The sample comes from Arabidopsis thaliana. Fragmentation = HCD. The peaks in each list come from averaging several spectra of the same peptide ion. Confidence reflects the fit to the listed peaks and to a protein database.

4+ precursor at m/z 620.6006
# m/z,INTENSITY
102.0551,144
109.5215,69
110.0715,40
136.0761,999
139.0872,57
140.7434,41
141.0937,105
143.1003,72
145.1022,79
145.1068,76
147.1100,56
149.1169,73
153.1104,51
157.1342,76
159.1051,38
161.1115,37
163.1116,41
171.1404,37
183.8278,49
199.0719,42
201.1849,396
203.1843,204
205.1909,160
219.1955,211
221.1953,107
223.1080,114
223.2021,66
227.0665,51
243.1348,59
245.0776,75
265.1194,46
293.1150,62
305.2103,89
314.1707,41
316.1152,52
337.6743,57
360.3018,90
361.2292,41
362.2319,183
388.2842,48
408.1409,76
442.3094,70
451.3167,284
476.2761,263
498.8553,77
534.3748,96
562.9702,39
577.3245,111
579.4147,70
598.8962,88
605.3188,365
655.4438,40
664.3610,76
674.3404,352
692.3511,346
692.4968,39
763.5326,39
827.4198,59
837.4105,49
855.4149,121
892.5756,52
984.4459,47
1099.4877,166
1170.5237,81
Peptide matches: {"[iTRAQ8plex]-GNESYEDAIEALK[iTRAQ8plex]K[iTRAQ8plex]": 0.99}
Modifications: an iTRAQ 8-plex tag on the N-terminus, an iTRAQ 8-plex tag on K13 and an iTRAQ 8-plex tag on K14
Cleavages seen: 13 of 13
Taxon: Arabidopsis thaliana
Interpreted peaks: 136.0761 is imm Y, 605.3188 is b3, 674.3404 is b4-H2O, 692.3511 is b4, 451.3167 is y1, 476.2761 is b2, 362.2319 is b1, 1099.4877 is b7, 102.0551 is imm E, 855.4149 is b5, 577.3245 is a3, 534.3748 is y4²⁺, 305.2103 is cleaved tag, 598.8962 is y5²⁺, 1170.5237 is b8, 498.8553 is y3²⁺, 664.3610 is a4, 408.1409 is int(YED), 245.0776 is int(ED), 442.3094 is y2²⁺, 293.1150 is int(YE), 243.1348 is int(IE), 827.4198 is a5, 316.1152 is int(EDA), 227.0665 is int(ED-H2O), 837.4105 is b5-H2O, 984.4459 is b6, 265.1194 is int(YE-CO), 314.1707 is int(AIE), 655.4438 is y6²⁺